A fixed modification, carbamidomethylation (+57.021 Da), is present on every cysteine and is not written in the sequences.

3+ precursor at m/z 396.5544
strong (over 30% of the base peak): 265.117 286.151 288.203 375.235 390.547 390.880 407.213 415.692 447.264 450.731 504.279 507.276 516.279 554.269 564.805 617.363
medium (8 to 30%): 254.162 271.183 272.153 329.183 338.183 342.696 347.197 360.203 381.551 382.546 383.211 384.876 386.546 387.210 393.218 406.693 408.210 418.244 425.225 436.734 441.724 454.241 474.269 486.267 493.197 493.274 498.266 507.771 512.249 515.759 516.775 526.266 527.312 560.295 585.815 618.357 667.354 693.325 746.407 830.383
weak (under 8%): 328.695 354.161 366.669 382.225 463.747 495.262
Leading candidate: RREELESIR
Confidence: uncertain, 50%
Other possibilities: RREELESLR, uncertain, 50%
Fragment matches, assuming the first: 450.731 b7²⁺ | 375.235 y3 | 504.279 y4 | 286.151 b4²⁺ | 554.269 b4-NH3 | 390.880 prec-NH3³⁺ | 617.363 y5 | 507.276 b8²⁺ | 407.213 b6²⁺ | 288.203 y2 | 516.279 y8²⁺ | 390.547 prec-H2O³⁺ | 486.267 y4-H2O | 441.724 b7-H2O²⁺ | 507.771 y8-NH3²⁺ | 425.225 b3-NH3 | 746.407 y6 | 667.354 b5-NH3 | 498.266 b8-H2O²⁺ | 342.696 b5²⁺

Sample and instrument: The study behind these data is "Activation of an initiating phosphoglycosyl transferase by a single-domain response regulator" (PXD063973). Organism(s): Myxococcus xanthus DK 1622. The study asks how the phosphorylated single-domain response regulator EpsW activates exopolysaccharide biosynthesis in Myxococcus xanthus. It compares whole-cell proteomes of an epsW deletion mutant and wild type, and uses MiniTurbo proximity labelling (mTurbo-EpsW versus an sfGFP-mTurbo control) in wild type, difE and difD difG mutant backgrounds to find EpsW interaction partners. Conditions of this sample: strain: DK1622 background; material: cells. Proteolytic enzyme: trypsin. Instrument used: Orbitrap Exploris 480. Fragmentation used: HCD.